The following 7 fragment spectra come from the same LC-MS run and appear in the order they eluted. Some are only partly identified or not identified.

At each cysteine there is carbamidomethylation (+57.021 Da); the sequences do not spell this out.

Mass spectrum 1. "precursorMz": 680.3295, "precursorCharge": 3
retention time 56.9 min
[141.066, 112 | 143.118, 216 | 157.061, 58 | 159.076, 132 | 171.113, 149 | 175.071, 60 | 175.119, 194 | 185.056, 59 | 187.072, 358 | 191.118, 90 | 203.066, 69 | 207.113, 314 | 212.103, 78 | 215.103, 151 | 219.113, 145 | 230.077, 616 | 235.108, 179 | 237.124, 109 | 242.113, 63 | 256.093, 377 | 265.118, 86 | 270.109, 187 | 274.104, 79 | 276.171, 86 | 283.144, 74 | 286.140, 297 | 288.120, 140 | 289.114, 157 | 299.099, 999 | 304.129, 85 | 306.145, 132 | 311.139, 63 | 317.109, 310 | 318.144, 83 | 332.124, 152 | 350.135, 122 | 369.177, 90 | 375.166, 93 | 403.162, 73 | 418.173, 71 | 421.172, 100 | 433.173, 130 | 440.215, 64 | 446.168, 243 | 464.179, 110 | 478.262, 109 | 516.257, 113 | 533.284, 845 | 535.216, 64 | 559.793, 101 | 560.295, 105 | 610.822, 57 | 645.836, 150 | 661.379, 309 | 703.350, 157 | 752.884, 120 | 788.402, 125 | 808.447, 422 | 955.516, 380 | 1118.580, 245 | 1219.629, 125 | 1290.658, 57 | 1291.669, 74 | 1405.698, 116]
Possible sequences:
- [Carbamyl]-ADSFAVDATYFFKPNFR: 85%
PTMs: carbamylation on the N-terminus; Bond coverage: 13 of 16; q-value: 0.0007
Matched peaks:
[141.066, 112 ? | 143.118, 216 int(AV-CO) | 157.061, 58 ? | 159.076, 132 int(DA-CO) | 171.113, 149 int(AV) | 175.071, 60 int(DS-CO) | 175.119, 194 y1 | 185.056, 59 int(DS-H2O) | 187.072, 358 int(DA) | 191.118, 90 int(FA-CO) | 203.066, 69 int(DS) | 207.113, 314 int(SF-CO) | 212.103, 78 int(PN) | 215.103, 151 int(VD) | 219.113, 145 int(FA) | 230.077, 616 b2 | 235.108, 179 int(SF) | 237.124, 109 int(TY-CO) | 242.113, 63 ? | 256.093, 377 ? | 265.118, 86 int(TY) | 270.109, 187 int(DAT-H2O) | 274.104, 79 ? | 276.171, 86 int(FK) | 283.144, 74 int(YF-CO) | 286.140, 297 int(AVD) | 288.120, 140 int(DAT) | 289.114, 157 a3 | 299.099, 999 b3-H2O | 304.129, 85 ? | 306.145, 132 int(SFA) | 311.139, 63 int(YF) | 317.109, 310 b3 | 318.144, 83 ? | 332.124, 152 int(DSF-H2O) | 350.135, 122 int(DSF) | 369.177, 90 ? | 375.166, 93 ? | 403.162, 73 ? | 418.173, 71 ? | 421.172, 100 int(DSFA) | 433.173, 130 ? | 440.215, 64 ? | 446.168, 243 b4-H2O | 464.179, 110 b4 | 478.262, 109 y7 2+ | 516.257, 113 y4-NH3 | 533.284, 845 y4 | 535.216, 64 b5 | 559.793, 101 y8 2+ | 560.295, 105 y8 2+ isotope | 610.822, 57 ? | 645.836, 150 y10 2+ | 661.379, 309 y5 | 703.350, 157 y11 2+ | 752.884, 120 y12 2+ | 788.402, 125 y13 2+ | 808.447, 422 y6 | 955.516, 380 y7 | 1118.580, 245 y8 | 1219.629, 125 y9 | 1290.658, 57 y10 | 1291.669, 74 y10 isotope | 1405.698, 116 y11]

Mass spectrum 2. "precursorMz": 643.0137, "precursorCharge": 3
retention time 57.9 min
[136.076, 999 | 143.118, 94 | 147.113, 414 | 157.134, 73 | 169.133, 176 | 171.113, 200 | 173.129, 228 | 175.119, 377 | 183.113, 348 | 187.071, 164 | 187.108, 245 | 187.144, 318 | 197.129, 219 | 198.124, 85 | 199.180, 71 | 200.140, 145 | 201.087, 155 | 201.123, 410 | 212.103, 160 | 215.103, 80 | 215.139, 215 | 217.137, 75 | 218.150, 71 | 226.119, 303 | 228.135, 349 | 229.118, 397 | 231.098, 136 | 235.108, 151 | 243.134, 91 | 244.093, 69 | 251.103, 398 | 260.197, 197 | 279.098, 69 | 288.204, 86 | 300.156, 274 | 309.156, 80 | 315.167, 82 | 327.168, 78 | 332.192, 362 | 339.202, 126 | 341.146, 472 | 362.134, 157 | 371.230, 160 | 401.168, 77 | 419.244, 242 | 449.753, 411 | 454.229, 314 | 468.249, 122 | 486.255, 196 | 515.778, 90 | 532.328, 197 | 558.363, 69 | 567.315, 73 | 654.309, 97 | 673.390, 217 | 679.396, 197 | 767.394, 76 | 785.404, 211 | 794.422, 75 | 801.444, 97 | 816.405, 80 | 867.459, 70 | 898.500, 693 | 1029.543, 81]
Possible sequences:
- LSLGDLDAIMPQDLINAK: 99%
PTMs: none; Bond coverage: 11 of 17; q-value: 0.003
Matched peaks:
[136.076, 999 ? | 143.118, 94 ? | 147.113, 414 y1 | 157.134, 73 ? | 169.133, 176 ? | 171.113, 200 ? | 173.129, 228 a2 | 175.119, 377 ? | 183.113, 348 b2-H2O | 187.071, 164 ? | 187.108, 245 ? | 187.144, 318 ? | 197.129, 219 ? | 198.124, 85 ? | 199.180, 71 ? | 200.140, 145 y2-H2O | 201.087, 155 ? | 201.123, 410 b2 | 212.103, 160 ? | 215.103, 80 ? | 215.139, 215 ? | 217.137, 75 ? | 218.150, 71 y2 | 226.119, 303 ? | 228.135, 349 ? | 229.118, 397 ? | 231.098, 136 ? | 235.108, 151 ? | 243.134, 91 ? | 244.093, 69 ? | 251.103, 398 ? | 260.197, 197 ? | 279.098, 69 ? | 288.204, 86 ? | 300.156, 274 int(LDA) | 309.156, 80 ? | 315.167, 82 y3-NH3 | 327.168, 78 ? | 332.192, 362 y3 | 339.202, 126 ? | 341.146, 472 int(PQD) | 362.134, 157 ? | 371.230, 160 b4 | 401.168, 77 int(GDLD) | 419.244, 242 ? | 449.753, 411 y8 2+ | 454.229, 314 int(PQDL) | 468.249, 122 b5-H2O | 486.255, 196 b5 | 515.778, 90 ? | 532.328, 197 ? | 558.363, 69 y5 | 567.315, 73 int(PQDLI) | 654.309, 97 ? | 673.390, 217 y6 | 679.396, 197 ? | 767.394, 76 b8-H2O | 785.404, 211 b8 | 794.422, 75 ? | 801.444, 97 y7 | 816.405, 80 ? | 867.459, 70 ? | 898.500, 693 ? | 1029.543, 81 ?]

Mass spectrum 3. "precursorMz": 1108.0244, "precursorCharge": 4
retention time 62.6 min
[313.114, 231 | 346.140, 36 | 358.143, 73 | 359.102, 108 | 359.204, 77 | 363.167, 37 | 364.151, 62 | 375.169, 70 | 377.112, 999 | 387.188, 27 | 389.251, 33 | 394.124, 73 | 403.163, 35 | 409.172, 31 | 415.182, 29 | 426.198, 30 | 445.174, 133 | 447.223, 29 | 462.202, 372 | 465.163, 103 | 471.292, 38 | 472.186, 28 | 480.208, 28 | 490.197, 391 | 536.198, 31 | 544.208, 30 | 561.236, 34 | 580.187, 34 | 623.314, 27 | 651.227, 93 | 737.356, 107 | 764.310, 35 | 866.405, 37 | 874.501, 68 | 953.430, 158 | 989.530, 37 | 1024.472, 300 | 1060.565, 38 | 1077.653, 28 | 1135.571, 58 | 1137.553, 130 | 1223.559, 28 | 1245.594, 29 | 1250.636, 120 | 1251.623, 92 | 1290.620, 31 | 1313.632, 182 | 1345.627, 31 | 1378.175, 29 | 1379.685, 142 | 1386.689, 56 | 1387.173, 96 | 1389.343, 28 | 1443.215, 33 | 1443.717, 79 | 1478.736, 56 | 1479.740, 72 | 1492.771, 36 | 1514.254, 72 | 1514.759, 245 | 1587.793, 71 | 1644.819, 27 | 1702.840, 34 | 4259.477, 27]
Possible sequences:
- DM[Oxidation]NIADYDADLFAAIQEETLRQEEHIELIASENYTSPR via the M+2 peak: 90%
PTMs: oxidation on M2; Bond coverage: 18 of 37; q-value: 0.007
Matched peaks:
[313.114, 231 b3-CH4SO | 346.140, 36 ? | 358.143, 73 ? | 359.102, 108 b3-H2O | 359.204, 77 y3 | 363.167, 37 ? | 364.151, 62 ? | 375.169, 70 int(M[Oxidation]NI) | 377.112, 999 b3 | 387.188, 27 ? | 389.251, 33 ? | 394.124, 73 int(DYD) | 403.163, 35 ? | 409.172, 31 ? | 415.182, 29 int(DADL) | 426.198, 30 b4-CH4SO | 445.174, 133 ? | 447.223, 29 int(ADLF) | 462.202, 372 a4 | 465.163, 103 int(ADYD) | 471.292, 38 ? | 472.186, 28 b4-H2O | 480.208, 28 ? | 490.197, 391 b4 | 536.198, 31 ? | 544.208, 30 b5-NH3 | 561.236, 34 b5 | 580.187, 34 ? | 623.314, 27 y5 | 651.227, 93 ? | 737.356, 107 y6 | 764.310, 35 ? | 866.405, 37 y7 | 874.501, 68 ? | 953.430, 158 y8 | 989.530, 37 ? | 1024.472, 300 y9 | 1060.565, 38 ? | 1077.653, 28 ? | 1135.571, 58 ? | 1137.553, 130 y10 | 1223.559, 28 ? | 1245.594, 29 ? | 1250.636, 120 y11 | 1251.623, 92 ? | 1290.620, 31 ? | 1313.632, 182 y22-H2O 2+ | 1345.627, 31 ? | 1378.175, 29 y23-NH3 2+ | 1379.685, 142 y12 | 1386.689, 56 y23 2+ | 1387.173, 96 ? | 1389.343, 28 ? | 1443.215, 33 y24 2+ | 1443.717, 79 y24 2+ isotope | 1478.736, 56 y25 2+ | 1479.740, 72 ? | 1492.771, 36 y13 | 1514.254, 72 y26 2+ | 1514.759, 245 y26 2+ isotope | 1587.793, 71 y27 2+ | 1644.819, 27 ? | 1702.840, 34 ? | 4259.477, 27 ?]

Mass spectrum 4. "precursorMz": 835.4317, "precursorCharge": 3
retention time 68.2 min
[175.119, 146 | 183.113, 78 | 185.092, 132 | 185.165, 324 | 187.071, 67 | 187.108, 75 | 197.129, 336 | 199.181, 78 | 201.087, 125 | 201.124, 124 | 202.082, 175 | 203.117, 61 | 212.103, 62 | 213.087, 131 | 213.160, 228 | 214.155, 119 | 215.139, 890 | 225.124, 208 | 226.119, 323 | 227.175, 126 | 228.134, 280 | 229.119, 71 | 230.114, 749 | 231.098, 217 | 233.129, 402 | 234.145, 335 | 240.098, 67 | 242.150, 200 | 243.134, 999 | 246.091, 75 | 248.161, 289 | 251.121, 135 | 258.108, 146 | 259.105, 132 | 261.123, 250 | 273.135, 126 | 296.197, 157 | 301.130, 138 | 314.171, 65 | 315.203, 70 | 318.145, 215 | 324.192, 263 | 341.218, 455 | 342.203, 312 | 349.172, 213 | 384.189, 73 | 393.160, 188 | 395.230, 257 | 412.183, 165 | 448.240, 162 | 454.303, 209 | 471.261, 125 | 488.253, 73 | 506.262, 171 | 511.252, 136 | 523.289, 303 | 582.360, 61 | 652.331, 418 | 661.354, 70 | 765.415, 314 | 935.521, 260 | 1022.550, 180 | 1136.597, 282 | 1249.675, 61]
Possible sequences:
- ELVFM[Oxidation]NWGPYINSGLLEQFTK via the M+2 peak: 70%
- ELVFMNW[Oxidation]GPYINSGLLEQFTK via the M+2 peak: 10%
- ELVFM[Oxidation]N[Deamidated]WGPYINSGLLEQFTK via the M+1 peak: 5%
Matched peaks for the leading candidate:
[175.119, 146 ? | 183.113, 78 ? | 185.092, 132 ? | 185.165, 324 ? | 187.071, 67 ? | 187.108, 75 ? | 197.129, 336 ? | 199.181, 78 ? | 201.087, 125 ? | 201.124, 124 ? | 202.082, 175 ? | 203.117, 61 ? | 212.103, 62 ? | 213.087, 131 ? | 213.160, 228 ? | 214.155, 119 ? | 215.139, 890 a2 | 225.124, 208 b2-H2O | 226.119, 323 ? | 227.175, 126 ? | 228.134, 280 ? | 229.119, 71 ? | 230.114, 749 ? | 231.098, 217 ? | 233.129, 402 ? | 234.145, 335 ? | 240.098, 67 ? | 242.150, 200 ? | 243.134, 999 b2 | 246.091, 75 ? | 248.161, 289 y2 | 251.121, 135 ? | 258.108, 146 ? | 259.105, 132 int(NSG) | 261.123, 250 ? | 273.135, 126 ? | 296.197, 157 ? | 301.130, 138 ? | 314.171, 65 ? | 315.203, 70 ? | 318.145, 215 int(GPY) | 324.192, 263 b3-H2O | 341.218, 455 ? | 342.203, 312 b3 | 349.172, 213 ? | 384.189, 73 ? | 393.160, 188 ? | 395.230, 257 y3 | 412.183, 165 ? | 448.240, 162 ? | 454.303, 209 ? | 471.261, 125 b4-H2O | 488.253, 73 int(PYIN) | 506.262, 171 y4-NH3 | 511.252, 136 ? | 523.289, 303 y4 | 582.360, 61 ? | 652.331, 418 y5 | 661.354, 70 ? | 765.415, 314 y6 | 935.521, 260 y8 | 1022.550, 180 y9 | 1136.597, 282 y10 | 1249.675, 61 y11]

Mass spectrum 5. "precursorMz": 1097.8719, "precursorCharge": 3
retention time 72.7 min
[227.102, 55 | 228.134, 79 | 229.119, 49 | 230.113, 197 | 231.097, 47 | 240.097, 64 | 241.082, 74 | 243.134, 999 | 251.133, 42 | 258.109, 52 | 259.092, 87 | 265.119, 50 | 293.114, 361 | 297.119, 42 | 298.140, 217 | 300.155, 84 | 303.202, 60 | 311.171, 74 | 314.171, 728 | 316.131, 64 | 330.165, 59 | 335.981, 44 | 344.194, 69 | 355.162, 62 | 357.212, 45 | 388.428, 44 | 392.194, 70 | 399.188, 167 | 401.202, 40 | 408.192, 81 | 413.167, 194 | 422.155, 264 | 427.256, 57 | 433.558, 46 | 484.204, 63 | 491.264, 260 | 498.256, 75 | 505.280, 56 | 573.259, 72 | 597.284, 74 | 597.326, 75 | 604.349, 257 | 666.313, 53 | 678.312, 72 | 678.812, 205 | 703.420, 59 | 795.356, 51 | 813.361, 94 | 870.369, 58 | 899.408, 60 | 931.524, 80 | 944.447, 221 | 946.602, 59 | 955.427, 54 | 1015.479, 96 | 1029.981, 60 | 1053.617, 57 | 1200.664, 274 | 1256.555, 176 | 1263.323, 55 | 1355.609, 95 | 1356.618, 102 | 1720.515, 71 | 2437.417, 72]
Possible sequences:
- APEADLSEW[Oxidation]EQVIYEEANPTAEVVIGMVGK via the M+1 peak: 75%
- APEADLSEWEQVIYEEANP[Oxidation]TAEVVIGMVGK via the M+1 peak: 15%
Matched peaks for the leading candidate:
[227.102, 55 ? | 228.134, 79 ? | 229.119, 49 ? | 230.113, 197 ? | 231.097, 47 ? | 240.097, 64 ? | 241.082, 74 ? | 243.134, 999 ? | 251.133, 42 ? | 258.109, 52 ? | 259.092, 87 ? | 265.119, 50 ? | 293.114, 361 ? | 297.119, 42 ? | 298.140, 217 b3 | 300.155, 84 ? | 303.202, 60 y3 | 311.171, 74 ? | 314.171, 728 ? | 316.131, 64 ? | 330.165, 59 ? | 335.981, 44 ? | 344.194, 69 ? | 355.162, 62 ? | 357.212, 45 ? | 388.428, 44 ? | 392.194, 70 ? | 399.188, 167 ? | 401.202, 40 ? | 408.192, 81 ? | 413.167, 194 ? | 422.155, 264 ? | 427.256, 57 ? | 433.558, 46 ? | 484.204, 63 b5 | 491.264, 260 y5 | 498.256, 75 ? | 505.280, 56 ? | 573.259, 72 ? | 597.284, 74 b6 | 597.326, 75 ? | 604.349, 257 y6 | 666.313, 53 b7-H2O | 678.312, 72 ? | 678.812, 205 ? | 703.420, 59 y7 | 795.356, 51 b8-H2O | 813.361, 94 b8 | 870.369, 58 ? | 899.408, 60 ? | 931.524, 80 y9 | 944.447, 221 ? | 946.602, 59 ? | 955.427, 54 ? | 1015.479, 96 ? | 1029.981, 60 ? | 1053.617, 57 ? | 1200.664, 274 y12 | 1256.555, 176 ? | 1263.323, 55 ? | 1355.609, 95 ? | 1356.618, 102 ? | 1720.515, 71 ? | 2437.417, 72 ?]

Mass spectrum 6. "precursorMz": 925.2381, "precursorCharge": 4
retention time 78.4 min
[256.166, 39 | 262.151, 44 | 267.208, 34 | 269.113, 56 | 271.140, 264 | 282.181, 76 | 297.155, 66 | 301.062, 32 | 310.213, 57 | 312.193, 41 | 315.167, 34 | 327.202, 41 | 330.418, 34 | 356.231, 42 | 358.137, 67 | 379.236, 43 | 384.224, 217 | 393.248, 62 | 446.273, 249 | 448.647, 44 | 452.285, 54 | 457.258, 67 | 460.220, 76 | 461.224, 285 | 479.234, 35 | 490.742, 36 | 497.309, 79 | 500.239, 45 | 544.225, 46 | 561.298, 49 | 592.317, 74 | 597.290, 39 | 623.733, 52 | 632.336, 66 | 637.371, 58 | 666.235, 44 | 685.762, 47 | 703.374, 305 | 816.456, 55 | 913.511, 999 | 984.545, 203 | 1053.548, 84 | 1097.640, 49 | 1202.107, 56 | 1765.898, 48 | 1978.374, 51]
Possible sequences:
- AAQLLGTMQGGYNIEPLVSLLDDAELAPIAADALSR via the M+1 peak: 85%
PTMs: none; Bond coverage: 12 of 35; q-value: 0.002
Matched peaks:
[256.166, 39 int(IAA) | 262.151, 44 y2 | 267.208, 34 ? | 269.113, 56 ? | 271.140, 264 b3 | 282.181, 76 int(LAP) | 297.155, 66 ? | 301.062, 32 ? | 310.213, 57 int(PLV) | 312.193, 41 ? | 315.167, 34 ? | 327.202, 41 ? | 330.418, 34 ? | 356.231, 42 a4 | 358.137, 67 ? | 379.236, 43 ? | 384.224, 217 b4 | 393.248, 62 ? | 446.273, 249 y4 | 448.647, 44 ? | 452.285, 54 ? | 457.258, 67 y9 2+ | 460.220, 76 ? | 461.224, 285 ? | 479.234, 35 ? | 490.742, 36 ? | 497.309, 79 b5 | 500.239, 45 ? | 544.225, 46 ? | 561.298, 49 y5 | 592.317, 74 ? | 597.290, 39 ? | 623.733, 52 ? | 632.336, 66 y6 | 637.371, 58 b7-H2O | 666.235, 44 ? | 685.762, 47 ? | 703.374, 305 y7 | 816.456, 55 y8 | 913.511, 999 y9 | 984.545, 203 y10 | 1053.548, 84 ? | 1097.640, 49 y11 | 1202.107, 56 ? | 1765.898, 48 ? | 1978.374, 51 ?]

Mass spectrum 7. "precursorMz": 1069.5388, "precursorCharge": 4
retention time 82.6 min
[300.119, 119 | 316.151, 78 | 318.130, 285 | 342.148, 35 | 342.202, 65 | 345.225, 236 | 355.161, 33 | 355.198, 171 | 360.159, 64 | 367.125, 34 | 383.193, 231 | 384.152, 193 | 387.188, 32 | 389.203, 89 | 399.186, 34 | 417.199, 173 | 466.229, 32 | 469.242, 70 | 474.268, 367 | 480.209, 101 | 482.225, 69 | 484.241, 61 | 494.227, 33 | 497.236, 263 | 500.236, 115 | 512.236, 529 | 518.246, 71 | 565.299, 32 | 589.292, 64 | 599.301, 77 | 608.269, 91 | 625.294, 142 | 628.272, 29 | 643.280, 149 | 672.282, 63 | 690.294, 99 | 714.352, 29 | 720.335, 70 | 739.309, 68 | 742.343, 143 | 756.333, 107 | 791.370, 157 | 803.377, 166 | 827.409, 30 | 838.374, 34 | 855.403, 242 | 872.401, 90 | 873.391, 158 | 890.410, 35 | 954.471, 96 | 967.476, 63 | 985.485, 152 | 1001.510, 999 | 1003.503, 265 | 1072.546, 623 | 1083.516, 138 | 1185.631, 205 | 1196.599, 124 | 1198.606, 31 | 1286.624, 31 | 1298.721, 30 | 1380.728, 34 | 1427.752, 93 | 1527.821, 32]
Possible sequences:
- TTDVTGDISLPEGVEM[Oxidation]VMPGDNIQMVVELIAPIAMDEGLR via the M+3 peak: 30%
- TTDVTGDISLPEGVEMVM[Oxidation]PGDNIQMVVELIAPIAMDEGLR via the M+3 peak: 30%
- TTDVTGDISLPEGVEMVMPGDNIQM[Oxidation]VVELIAPIAMDEGLR via the M+3 peak: 25%
Matched peaks for the leading candidate:
[300.119, 119 b3-H2O | 316.151, 78 int(TDV) | 318.130, 285 b3 | 342.148, 35 ? | 342.202, 65 int(VEL) | 345.225, 236 y3 | 355.161, 33 ? | 355.198, 171 ? | 360.159, 64 ? | 367.125, 34 ? | 383.193, 231 int(PEGV) | 384.152, 193 int(PGDN) | 387.188, 32 y7-H2O 2+ | 389.203, 89 a4 | 399.186, 34 b4-H2O | 417.199, 173 b4 | 466.229, 32 ? | 469.242, 70 ? | 474.268, 367 y4 | 480.209, 101 ? | 482.225, 69 ? | 484.241, 61 ? | 494.227, 33 ? | 497.236, 263 int(PGDNI) | 500.236, 115 b5-H2O | 512.236, 529 int(PEGVE) | 518.246, 71 b5 | 565.299, 32 ? | 589.292, 64 y5 | 599.301, 77 ? | 608.269, 91 ? | 625.294, 142 int(PGDNIQ) | 628.272, 29 ? | 643.280, 149 ? | 672.282, 63 b7-H2O | 690.294, 99 b7 | 714.352, 29 ? | 720.335, 70 y6 | 739.309, 68 ? | 742.343, 143 ? | 756.333, 107 ? | 791.370, 157 y7 | 803.377, 166 b8 | 827.409, 30 ? | 838.374, 34 ? | 855.403, 242 ? | 872.401, 90 b9-H2O | 873.391, 158 ? | 890.410, 35 b9 | 954.471, 96 ? | 967.476, 63 ? | 985.485, 152 b10-H2O | 1001.510, 999 y9 | 1003.503, 265 b10 | 1072.546, 623 y10 | 1083.516, 138 ? | 1185.631, 205 y11 | 1196.599, 124 ? | 1198.606, 31 ? | 1286.624, 31 ? | 1298.721, 30 y12 | 1380.728, 34 ? | 1427.752, 93 y13 | 1527.821, 32 ?]

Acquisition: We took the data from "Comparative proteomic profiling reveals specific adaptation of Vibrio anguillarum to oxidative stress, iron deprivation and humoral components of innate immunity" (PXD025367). The sample was taken from Vibrio anguillarum. Cultures in LB with 2% salt (LBs20) at 25°C harvested at several OD600 values or grown in M9va with salmon serum; pellet and secretome separated, bead homogenization, TCA precipitation, trypsin digestion, nanoLC-MS/MS on Ultimate 3000 with Q Exactive. The digest was prepared with trypsin. The mass spectrometer used was Q Exactive, with HCD as the fragmentation method.